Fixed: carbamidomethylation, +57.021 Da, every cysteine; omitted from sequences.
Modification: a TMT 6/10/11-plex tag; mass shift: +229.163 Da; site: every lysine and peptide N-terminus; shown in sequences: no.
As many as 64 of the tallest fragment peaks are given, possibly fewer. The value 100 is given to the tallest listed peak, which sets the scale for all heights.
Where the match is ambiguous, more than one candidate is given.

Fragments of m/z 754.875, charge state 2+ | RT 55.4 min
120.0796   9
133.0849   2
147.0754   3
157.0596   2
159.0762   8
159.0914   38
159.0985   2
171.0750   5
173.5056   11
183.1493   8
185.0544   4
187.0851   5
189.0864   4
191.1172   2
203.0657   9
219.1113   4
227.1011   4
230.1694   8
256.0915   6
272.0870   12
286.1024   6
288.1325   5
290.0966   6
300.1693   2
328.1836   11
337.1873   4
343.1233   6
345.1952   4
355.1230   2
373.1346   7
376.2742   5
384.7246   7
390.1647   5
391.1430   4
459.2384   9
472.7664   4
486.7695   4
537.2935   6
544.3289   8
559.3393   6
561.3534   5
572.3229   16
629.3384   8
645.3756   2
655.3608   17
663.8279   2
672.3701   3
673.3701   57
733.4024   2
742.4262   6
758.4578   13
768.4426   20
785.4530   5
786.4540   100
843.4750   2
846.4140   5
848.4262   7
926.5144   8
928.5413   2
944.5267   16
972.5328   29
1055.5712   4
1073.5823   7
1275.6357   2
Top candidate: DNLTLWTSDSAG
ID confidence: 99%
Next best: -
Modified residues: only the fixed ones
Share of listed intensity explained: 67%
Cleavages seen: 9 of 11
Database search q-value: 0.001
Organism: Homo sapiens
Observed mass: 1507.735 Da
Order not shown by the fragments: S8-D9, A11-G12
Fragment annotation:
120.0796   9 [n/a]
133.0849   2 [n/a]
147.0754   3 [y2]
157.0596   2 [n/a]
159.0762   8 [int. SA]
159.0914   38 [W immonium]
159.0985   2 [n/a]
171.0750   5 [int. TS-H2O]
173.5056   11 [n/a]
183.1493   8 [n/a]
185.0544   4 [int. SD-H2O]
187.0851   5 [n/a]
189.0864   4 [int. TS]
191.1172   2 [n/a]
203.0657   9 [int. SD]
219.1113   4 [n/a]
227.1011   4 [n/a]
230.1694   8 [whole tag]
256.0915   6 [n/a]
272.0870   12 [int. SDS-H2O]
286.1024   6 [n/a]
288.1325   5 [int. WT]
290.0966   6 [int. SDS]
300.1693   2 [int. LW]
328.1836   11 [n/a]
337.1873   4 [n/a]
343.1233   6 [n/a]
345.1952   4 [b1]
355.1230   2 [n/a]
373.1346   7 [n/a]
376.2742   5 [n/a]
384.7246   7 [n/a]
390.1647   5 [n/a]
391.1430   4 [int. TSDS]
459.2384   9 [b2]
472.7664   4 [n/a]
486.7695   4 [n/a]
537.2935   6 [n/a]
544.3289   8 [a3]
559.3393   6 [n/a]
561.3534   5 [n/a]
572.3229   16 [b3]
629.3384   8 [n/a]
645.3756   2 [a4]
655.3608   17 [b4-H2O]
663.8279   2 [n/a]
672.3701   3 [n/a]
673.3701   57 [b4]
733.4024   2 [n/a]
742.4262   6 [n/a]
758.4578   13 [a5]
768.4426   20 [b5-H2O]
785.4530   5 [n/a]
786.4540   100 [b5]
843.4750   2 [n/a]
846.4140   5 [n/a]
848.4262   7 [n/a]
926.5144   8 [n/a]
928.5413   2 [n/a]
944.5267   16 [n/a]
972.5328   29 [b6]
1055.5712   4 [b7-H2O]
1073.5823   7 [b7]
1275.6357   2 [b9]

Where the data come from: Source species: Homo sapiens. Phosphoproteomic comparison of non-functioning pituitary neuroendocrine tumours grouped as non-invasive/non-recurrent, invasive and recurrent, aiming to find phosphorylation markers of recurrence after surgery. Tumour lysates were pooled per subgroup, TMT 4-plex labelled, combined, fractionated into 12 fractions and each fraction run in duplicate. Conditions of this sample: material: pituitary tumour tissue; clinical group: non-functioning pituitary tumour; extract: TiO2 phosphopeptide enrichment; tmt channels: non-invasive/non-recurrent (126), invasive (127, 129), recurrent (130); fraction: bRPLC fraction 12. Proteolytic enzyme: trypsin. Spectra from LTQ Orbitrap, fragmentation method HCD.